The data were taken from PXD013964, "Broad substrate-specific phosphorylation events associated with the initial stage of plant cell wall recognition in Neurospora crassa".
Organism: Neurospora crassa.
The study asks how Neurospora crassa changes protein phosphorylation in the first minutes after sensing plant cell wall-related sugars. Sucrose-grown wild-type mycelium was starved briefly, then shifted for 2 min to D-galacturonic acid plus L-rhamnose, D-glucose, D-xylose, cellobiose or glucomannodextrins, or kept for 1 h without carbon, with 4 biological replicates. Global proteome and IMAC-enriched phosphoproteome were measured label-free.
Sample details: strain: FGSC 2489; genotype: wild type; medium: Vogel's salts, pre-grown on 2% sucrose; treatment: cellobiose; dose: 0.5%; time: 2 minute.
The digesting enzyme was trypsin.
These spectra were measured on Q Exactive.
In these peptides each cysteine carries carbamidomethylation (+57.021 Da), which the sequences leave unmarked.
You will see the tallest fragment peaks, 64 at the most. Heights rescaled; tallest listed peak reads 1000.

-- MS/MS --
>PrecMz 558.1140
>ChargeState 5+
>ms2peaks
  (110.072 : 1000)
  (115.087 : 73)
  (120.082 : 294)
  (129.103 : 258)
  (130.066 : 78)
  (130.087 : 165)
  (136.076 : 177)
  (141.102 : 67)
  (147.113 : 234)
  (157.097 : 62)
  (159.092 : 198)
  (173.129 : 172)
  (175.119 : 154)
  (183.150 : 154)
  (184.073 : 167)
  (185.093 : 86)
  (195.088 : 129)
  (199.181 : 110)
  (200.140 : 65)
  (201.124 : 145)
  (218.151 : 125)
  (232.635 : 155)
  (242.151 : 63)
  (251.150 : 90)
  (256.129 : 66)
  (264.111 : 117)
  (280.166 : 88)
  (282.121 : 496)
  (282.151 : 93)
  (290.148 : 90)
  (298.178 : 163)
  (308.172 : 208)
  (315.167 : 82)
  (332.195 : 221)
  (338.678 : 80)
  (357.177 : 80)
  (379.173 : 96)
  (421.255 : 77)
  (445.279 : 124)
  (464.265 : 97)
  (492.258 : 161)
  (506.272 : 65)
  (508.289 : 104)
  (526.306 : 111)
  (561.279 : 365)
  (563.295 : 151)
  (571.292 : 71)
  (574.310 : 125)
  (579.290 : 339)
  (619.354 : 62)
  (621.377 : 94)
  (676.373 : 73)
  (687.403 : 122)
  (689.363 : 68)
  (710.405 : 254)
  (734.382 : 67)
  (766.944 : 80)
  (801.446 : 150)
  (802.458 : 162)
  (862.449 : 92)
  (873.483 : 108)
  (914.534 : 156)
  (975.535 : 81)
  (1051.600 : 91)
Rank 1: SGHPISPASLGHLIPSLAHLDQIINAK
Confidence: 0.99
Mods: none
Theoretical neutral mass: 2785.5239 Da
Error: +3.5 ppm
Share of listed intensity explained: 69%
Backbone bonds with an ion: 15 of 26
Protein's organism: Neurospora crassa
Precursor neutral mass: 2785.534 Da
Residues whose order the peaks leave open: S1-H3, A8-H12, P15-A18, D21-I23
Peaks accounted for:
110.072 immonium H
282.121 b3
561.279 b6-18
579.290 b6
129.103 y1-18
710.405 y13^2
147.113 y1
332.195 y3
308.172 internal LGH
130.087 y1-17
298.178 internal PIS
492.258 b5
914.534 y8
563.295 internal PASLGH
801.446 y7
201.124 y2-17
195.088 internal GH
218.151 y2
445.279 y4
264.111 b3-18
526.306 y9^2
464.265 a5
379.173 b4
1051.600 y9
251.150 internal HL
290.148 b6^2
280.166 internal PIS-18
185.093 internal SP
315.167 y3-17
357.177 internal LDQ
338.678 b7^2
766.944 y14^2
421.255 internal LGHL
571.292 b12^2
256.129 internal SPA
506.272 internal PSLAH
200.140 y2-18
242.151 internal QI
619.354 internal PSLAHL
157.097 internal SP-28